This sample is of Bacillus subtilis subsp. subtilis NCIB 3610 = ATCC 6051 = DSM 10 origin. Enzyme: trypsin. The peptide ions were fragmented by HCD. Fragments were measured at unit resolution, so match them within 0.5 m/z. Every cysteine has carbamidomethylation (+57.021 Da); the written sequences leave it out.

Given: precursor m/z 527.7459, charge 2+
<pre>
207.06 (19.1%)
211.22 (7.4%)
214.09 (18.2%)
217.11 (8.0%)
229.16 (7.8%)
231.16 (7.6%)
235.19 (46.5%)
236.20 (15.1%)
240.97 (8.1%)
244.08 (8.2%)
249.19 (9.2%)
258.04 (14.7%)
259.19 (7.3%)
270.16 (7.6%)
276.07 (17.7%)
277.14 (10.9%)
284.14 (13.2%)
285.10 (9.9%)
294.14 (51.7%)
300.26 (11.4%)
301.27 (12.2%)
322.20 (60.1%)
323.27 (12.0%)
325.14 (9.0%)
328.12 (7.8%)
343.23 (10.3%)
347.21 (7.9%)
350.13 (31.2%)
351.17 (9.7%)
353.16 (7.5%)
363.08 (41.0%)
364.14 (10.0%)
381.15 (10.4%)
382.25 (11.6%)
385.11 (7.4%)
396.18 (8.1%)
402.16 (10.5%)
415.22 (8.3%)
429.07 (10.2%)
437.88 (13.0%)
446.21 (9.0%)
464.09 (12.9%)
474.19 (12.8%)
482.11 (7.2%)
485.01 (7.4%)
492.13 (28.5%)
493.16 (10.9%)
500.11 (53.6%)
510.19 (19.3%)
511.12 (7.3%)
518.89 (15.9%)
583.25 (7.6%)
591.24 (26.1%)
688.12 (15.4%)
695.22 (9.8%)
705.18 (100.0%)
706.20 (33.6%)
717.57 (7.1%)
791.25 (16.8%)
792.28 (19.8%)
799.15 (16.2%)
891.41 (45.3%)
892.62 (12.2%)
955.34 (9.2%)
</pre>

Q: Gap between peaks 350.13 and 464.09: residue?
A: Observed difference: 113.96. Matching residue: asparagine (N). Residue mass: 114.04.

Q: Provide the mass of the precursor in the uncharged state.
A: First m/z − 1.00728, then × 2: 1053.477 Da.

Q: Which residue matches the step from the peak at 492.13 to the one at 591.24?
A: The gap is 99.11, which matches valine (V), residue mass 99.07.

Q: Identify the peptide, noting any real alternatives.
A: YWNVESEK
Reliability: very strong, 99%
Next best: none

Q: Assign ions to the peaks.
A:
| m/z | ion |
|---|---|
| 258.04 | y_2-18 |
| 276.07 | y_2 |
| 322.20 | a_2 |
| 350.13 | b_2 |
| 351.17 | b_2 13C |
| 353.16 | y_6^2+ |
| 363.08 | y_3 |
| 364.14 | y_3 13C |
| 446.21 | y_7^2+ or b_3-18 |
| 464.09 | b_3 |
| 492.13 | y_4 |
| 493.16 | y_4 13C |
| 518.89 | parent-18^2+ |
| 591.24 | y_5 |
| 705.18 | y_6 |
| 706.20 | y_6 13C |
| 891.41 | y_7 |